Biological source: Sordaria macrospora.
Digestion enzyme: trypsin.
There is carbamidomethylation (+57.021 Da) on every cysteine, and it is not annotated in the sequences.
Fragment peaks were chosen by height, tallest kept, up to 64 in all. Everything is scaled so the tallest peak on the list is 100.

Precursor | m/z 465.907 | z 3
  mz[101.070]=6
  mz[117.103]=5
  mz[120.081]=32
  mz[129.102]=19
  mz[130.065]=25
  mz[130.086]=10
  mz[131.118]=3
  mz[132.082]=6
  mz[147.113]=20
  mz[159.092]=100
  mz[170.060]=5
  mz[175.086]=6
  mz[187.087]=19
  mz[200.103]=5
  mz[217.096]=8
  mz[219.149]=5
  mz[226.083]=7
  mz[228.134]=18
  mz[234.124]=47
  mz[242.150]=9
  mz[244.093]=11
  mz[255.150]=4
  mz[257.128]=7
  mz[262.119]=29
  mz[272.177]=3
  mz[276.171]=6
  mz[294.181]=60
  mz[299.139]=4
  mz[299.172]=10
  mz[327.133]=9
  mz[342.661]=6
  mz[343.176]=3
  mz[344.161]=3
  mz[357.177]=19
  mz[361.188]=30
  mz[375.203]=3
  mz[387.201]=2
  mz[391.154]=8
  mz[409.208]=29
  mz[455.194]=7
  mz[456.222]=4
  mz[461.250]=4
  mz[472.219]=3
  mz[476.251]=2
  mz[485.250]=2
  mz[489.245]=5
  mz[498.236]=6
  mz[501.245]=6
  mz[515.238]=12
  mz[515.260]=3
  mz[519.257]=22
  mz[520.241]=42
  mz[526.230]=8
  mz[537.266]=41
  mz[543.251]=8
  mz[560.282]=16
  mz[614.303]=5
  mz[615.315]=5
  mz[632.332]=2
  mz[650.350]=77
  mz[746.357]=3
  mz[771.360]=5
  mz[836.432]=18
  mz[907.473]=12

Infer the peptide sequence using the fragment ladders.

The precursor appears at m/z 465.907 with charge 3+; its neutral mass is 1394.699 Da.

y ions: C-terminus first, starting mass water plus a proton (19.018):
y1 147.113: +128.095 = K
y2 294.181: +147.068 = F
y3 409.208: +115.027 = D
y4 537.266: +128.058 = Q
y5 650.350: +113.084 = L/I
y6 836.432: +186.082 = W
y7 907.473: +71.041 = A
How far from the last y ion to MH+? 488.23 = a gap (residues unknown)

From a start of one proton (1.007), the b ions read from the N-terminal end:
b2 262.119: +261.112 = a gap (could be F + N, in either order)
b3 361.188: +99.069 = V
b4 489.245: +128.057 = Q
b5 560.282: +71.037 = A
b6 746.357: +186.075 = W

These singly charged ions give only part of the sequence: <gap 261.112>VQAWLQDFK. L stands for leucine or isoleucine, which have the same mass.

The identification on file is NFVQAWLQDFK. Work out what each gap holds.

The gap of 261.112 is NF, calculated 261.111.
Calculated mass 1394.698 Da; observed 1394.699 Da.

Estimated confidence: confident, 99%
Peak labels: W immonium 159.092, y5 650.350, y2 294.181, a2 234.124, y4-NH3 520.241, y4 537.266, F immonium 120.081, b3 361.188, b2 262.119, y3 409.208, y4-H2O 519.257, y1 147.113, internal-LQD 357.177, y1-H2O 129.102, internal-VQ 228.134, y6 836.432, b5 560.282, y7 907.473, internal-QD 244.093, y1-NH3 130.086, internal-VQA 299.172, internal-LQ 242.150, b5-NH3 543.251, Q immonium 101.070, y2-H2O 276.171, b4 489.245, internal-QA 200.103, a4 461.250, b3-NH3 344.161, b6 746.357, b4-NH3 472.219, internal-FVQ 375.203, b3-H2O 343.176, internal-VQAW 485.250